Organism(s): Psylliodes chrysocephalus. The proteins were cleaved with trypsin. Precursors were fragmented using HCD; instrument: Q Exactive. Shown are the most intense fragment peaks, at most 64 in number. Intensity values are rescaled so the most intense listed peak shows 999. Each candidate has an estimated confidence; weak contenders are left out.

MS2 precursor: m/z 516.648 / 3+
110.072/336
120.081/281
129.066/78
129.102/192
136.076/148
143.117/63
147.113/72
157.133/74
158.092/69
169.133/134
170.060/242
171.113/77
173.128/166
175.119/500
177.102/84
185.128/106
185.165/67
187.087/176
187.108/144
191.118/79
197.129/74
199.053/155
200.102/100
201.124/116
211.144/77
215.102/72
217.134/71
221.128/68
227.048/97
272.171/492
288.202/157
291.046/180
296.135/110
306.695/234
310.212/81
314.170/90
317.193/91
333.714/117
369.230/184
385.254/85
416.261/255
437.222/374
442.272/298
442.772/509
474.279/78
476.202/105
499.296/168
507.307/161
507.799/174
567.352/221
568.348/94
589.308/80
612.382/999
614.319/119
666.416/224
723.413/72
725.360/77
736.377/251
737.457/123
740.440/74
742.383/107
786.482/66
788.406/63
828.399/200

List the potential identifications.
KEPLVVAAQPVVAAR (prob. 99%)

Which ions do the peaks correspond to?
158.092	y1-NH3+
175.119	y1+
306.695	y6++
310.212	internal-PLV
317.193	y3+
333.714	b6++
369.230	b7++
416.261	y4+
567.352	b5+
612.382	y6+
666.416	b6+
723.413	y7-NH3+
737.457	b7+
740.440	y7+

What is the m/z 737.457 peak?
The peak at m/z 737.457 is b7+: the first 7 residues (KEPLVVA), charge 1+.

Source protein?
Cuticle protein (PSYICH_LOCUS9883, A0A9P0GGE9), residues 116 to 130.

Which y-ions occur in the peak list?
y1, y3, y4, y6 and y7.

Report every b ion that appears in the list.
b5, b6 and b7.